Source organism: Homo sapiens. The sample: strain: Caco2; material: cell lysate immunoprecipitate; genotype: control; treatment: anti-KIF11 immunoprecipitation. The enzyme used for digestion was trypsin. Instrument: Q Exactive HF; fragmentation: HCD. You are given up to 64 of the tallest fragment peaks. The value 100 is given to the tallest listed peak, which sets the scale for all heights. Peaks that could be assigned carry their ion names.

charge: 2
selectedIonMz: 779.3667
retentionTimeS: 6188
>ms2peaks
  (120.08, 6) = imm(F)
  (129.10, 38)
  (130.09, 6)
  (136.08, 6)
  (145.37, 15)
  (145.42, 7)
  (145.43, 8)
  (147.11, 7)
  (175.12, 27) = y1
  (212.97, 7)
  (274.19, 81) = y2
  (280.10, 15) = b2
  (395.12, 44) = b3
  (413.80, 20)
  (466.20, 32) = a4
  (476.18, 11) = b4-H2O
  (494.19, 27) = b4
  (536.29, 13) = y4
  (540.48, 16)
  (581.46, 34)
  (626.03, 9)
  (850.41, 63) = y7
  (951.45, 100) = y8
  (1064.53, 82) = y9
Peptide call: C(triox)KDVLTGQEFDVR, medium, 70%
Neutral mass: 1556.719 Da